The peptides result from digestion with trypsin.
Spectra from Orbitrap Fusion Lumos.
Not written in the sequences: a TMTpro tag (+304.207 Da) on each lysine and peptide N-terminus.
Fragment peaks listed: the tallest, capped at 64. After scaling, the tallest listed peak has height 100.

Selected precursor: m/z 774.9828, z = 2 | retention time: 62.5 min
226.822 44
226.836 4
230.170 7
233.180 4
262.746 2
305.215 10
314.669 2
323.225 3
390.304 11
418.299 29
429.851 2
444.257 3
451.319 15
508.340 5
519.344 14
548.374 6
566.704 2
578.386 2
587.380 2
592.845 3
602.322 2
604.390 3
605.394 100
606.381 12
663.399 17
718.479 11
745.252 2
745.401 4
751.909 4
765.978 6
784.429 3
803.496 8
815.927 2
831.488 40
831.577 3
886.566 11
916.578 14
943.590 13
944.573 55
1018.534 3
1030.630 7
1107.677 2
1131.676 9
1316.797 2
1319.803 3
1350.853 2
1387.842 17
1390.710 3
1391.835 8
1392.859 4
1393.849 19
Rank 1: LTSGPALPGK (0.99)
Theoretical neutral mass: 1547.9532 Da
Precursor mass error: -1.4 ppm
Explained intensity: 70%
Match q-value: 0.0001
Assignments:
y1: 451.319
y2: 508.340
y3: 605.394
y4: 718.479
y6: 886.566
y7: 943.590
y8: 1030.630
y9: 1131.676
b1: 418.299
b2: 519.344
b3: 606.381
b4: 663.399
b6: 831.488
b7: 944.573
y3-H2O: 587.380
a1: 390.304
a3: 578.386
a6: 803.496
a7: 916.578
precursor-H2O++: 765.978
intact tag: 305.215